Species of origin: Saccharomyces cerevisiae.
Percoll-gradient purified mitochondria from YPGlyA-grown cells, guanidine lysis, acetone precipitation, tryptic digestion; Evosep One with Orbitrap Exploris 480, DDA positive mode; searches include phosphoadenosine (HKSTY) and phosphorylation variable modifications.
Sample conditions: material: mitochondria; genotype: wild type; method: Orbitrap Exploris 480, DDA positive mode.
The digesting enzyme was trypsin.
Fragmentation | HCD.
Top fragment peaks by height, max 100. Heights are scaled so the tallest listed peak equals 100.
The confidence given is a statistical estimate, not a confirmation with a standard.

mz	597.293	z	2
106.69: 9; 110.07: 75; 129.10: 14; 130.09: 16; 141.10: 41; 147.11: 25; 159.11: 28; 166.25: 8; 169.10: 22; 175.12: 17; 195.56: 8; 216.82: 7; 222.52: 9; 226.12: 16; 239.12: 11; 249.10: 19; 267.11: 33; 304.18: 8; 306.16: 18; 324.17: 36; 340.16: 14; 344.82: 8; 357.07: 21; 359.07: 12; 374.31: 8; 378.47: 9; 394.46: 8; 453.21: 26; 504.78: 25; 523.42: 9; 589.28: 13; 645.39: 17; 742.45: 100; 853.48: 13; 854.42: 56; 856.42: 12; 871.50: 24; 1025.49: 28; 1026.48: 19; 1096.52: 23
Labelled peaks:
175.12,y1 +R
854.42,y6
1025.49,y8 +GN
1096.52,y9 +A
169.10,b2 +PA
226.12,b3 +G
340.16,b4 +N
141.10,a2
Match: PAGNPQYYQR, confident
Mods: none
Bonds covered: 5 of 9
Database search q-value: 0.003
Source protein: Cytochrome B pre-mRNA-processing protein 6 (CBP6, P07253)
Protein's organism: Saccharomyces cerevisiae
Observed mass: 1192.571 Da
Residues whose order the peaks leave open: P5-Q9